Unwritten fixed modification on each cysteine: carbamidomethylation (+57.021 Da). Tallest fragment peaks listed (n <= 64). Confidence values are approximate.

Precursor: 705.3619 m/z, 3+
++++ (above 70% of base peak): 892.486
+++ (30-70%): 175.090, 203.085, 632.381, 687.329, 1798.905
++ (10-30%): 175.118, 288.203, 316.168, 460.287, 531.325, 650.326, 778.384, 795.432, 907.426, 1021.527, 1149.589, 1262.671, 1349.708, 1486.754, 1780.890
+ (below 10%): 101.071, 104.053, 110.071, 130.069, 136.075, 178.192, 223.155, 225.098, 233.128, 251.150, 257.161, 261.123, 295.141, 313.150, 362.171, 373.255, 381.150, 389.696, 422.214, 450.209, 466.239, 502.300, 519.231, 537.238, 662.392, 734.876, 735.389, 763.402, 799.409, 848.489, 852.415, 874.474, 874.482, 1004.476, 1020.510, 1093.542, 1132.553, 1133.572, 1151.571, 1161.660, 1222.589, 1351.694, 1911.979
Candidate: MALPSQHSLQEPYTASVVR, probability 99%
Share of listed intensity explained: 69%
Cleavages seen: 13 of 18
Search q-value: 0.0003
Measured neutral mass: 2113.064 Da
Residues whose order the peaks leave open: M1-A2, P4-Q6, Y13-T14
Ions assigned:
175.12,y_1+
373.26,y_3+
460.29,y_4+
531.33,y_5+
795.43,y_7+
892.49,y_8+
1021.53,y_9+
1149.59,y_10+
1262.67,y_11+
1349.71,y_12+
1486.75,y_13+
1798.91,y_16+
1911.98,y_17+
203.09,b_2+
316.17,b_3+
1093.54,b_10+
1222.59,b_11+
257.16,y_2-NH3+
874.47,y_8-H2O+
1132.55,y_10-NH3+
734.88,y_13-H2O++
799.41,y_14-NH3++
1780.89,y_16-H2O+
175.09,a_2+
225.10,int(HS)
233.13,int(PY-CO)
261.12,int(PY)
295.14,int(PSQ-H2O)
313.15,int(PSQ)
362.17,int(PYT)
450.21,int(PSQH)
466.24,int(QHSL)
537.24,int(PSQHS)
650.33,int(PSQHSL)
101.07,immonium Q
104.05,immonium M
110.07,immonium H
136.08,immonium Y

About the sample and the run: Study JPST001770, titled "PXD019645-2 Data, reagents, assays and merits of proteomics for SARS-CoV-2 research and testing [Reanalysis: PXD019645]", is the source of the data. The digesting enzyme was trypsin. The measurements were made on Orbitrap Fusion Lumos.